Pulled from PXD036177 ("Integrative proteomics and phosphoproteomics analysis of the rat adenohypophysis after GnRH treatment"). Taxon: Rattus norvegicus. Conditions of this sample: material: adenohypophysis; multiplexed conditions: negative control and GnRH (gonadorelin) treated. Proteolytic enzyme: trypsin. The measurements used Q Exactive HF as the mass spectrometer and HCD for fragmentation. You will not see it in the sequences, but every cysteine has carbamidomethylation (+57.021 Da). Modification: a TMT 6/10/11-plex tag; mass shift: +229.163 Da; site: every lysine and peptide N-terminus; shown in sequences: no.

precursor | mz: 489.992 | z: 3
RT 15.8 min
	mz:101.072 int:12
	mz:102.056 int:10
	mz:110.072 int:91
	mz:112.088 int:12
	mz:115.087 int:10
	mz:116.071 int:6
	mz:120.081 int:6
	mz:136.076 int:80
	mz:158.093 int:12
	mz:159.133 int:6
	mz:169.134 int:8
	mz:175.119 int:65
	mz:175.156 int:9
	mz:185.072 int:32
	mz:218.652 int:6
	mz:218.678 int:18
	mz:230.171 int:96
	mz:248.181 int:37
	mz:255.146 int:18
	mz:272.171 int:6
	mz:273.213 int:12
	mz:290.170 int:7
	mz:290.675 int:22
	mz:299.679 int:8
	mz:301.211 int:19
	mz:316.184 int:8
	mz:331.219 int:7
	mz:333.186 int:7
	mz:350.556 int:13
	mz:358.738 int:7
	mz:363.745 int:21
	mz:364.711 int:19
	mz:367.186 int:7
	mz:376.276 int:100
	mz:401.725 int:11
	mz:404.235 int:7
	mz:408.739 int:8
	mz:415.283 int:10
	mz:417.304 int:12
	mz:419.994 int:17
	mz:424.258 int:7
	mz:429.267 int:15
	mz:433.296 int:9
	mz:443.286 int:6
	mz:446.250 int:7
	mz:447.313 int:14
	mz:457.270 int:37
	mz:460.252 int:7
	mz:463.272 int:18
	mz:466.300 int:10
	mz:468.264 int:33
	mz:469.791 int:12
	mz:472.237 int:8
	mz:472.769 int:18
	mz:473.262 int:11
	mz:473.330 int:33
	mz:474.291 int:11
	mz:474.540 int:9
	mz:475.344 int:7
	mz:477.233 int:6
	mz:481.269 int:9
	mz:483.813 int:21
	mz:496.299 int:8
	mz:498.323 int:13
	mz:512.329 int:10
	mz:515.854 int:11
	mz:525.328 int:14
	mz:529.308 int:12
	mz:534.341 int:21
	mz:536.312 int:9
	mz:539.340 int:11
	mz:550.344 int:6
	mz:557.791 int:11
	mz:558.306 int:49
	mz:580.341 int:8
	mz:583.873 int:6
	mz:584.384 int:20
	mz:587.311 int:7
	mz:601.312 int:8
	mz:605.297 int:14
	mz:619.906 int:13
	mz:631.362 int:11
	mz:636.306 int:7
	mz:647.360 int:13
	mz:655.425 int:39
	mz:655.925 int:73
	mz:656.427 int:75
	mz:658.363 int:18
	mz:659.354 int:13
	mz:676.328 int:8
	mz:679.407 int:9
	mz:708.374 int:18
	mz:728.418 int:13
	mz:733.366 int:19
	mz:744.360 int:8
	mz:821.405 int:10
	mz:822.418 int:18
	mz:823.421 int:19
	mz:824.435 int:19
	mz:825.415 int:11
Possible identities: {"AHSLKPK": "moderate"}
Fragment assignments: 376.276 [y1]; 473.330 [y2]; 515.854 [y5²⁺]; 584.384 [y6²⁺]; 301.211 [b1]; 498.323 [b5²⁺]; 273.213 [a1]; 110.072 [Imm-H]; 230.171 [whole tag]